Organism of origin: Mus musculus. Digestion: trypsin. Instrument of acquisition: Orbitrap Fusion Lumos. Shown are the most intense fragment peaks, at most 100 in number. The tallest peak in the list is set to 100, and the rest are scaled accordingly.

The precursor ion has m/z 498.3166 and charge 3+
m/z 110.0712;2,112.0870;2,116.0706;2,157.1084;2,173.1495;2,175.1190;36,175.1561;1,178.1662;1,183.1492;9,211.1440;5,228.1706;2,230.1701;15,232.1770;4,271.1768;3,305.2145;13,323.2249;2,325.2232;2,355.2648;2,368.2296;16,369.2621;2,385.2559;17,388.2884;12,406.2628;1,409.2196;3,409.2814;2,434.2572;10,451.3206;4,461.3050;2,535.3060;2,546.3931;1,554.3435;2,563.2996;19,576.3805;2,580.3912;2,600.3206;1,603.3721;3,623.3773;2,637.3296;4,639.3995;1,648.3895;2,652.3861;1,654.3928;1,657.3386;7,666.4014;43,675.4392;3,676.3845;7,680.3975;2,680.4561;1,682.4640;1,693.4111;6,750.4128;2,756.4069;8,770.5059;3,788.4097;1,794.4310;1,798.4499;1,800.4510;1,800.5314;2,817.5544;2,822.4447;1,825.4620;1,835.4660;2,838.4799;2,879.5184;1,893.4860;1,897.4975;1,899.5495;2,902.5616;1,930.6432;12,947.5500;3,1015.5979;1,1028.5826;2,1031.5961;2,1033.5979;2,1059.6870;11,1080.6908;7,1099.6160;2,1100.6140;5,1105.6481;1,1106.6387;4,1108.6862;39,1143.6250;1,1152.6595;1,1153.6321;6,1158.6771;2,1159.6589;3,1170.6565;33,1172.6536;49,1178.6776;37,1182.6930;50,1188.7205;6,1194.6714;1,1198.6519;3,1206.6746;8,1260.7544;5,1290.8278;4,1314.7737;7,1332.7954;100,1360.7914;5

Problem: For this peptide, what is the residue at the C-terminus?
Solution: R, arginine.

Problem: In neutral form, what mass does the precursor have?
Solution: In daltons, 1491.928, from (m/z − 1.00728) × 3.

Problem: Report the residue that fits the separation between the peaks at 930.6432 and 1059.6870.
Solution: Gap: 129.0438 | Match: glutamate (E) | Residue mass: 129.0426

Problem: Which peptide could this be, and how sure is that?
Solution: [+304.2071]-EELK[+304.2071]PIR
Certainty: firm, 99%

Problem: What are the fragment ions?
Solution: Imm-R-NH3 (112.0870), y1-H2O (157.1084), y1 (175.1190), y2-NH3 (271.1768), intact tag (305.2145), y3-NH3 (368.2296), y3 (385.2559), a1 (406.2628), y4(2+) (409.2814), b1 (434.2572), a2 (535.3060), b2 (563.2996), b5(2+) (603.3721), a3 (648.3895), int ELK[+304.2071] (675.4392), b3 (676.3845), y4-NH3 (800.5314), y4 (817.5544), y5 (930.6432), y6 (1059.6870), a4 (1080.6908), b4 (1108.6862), b5-NH3 (1188.7205)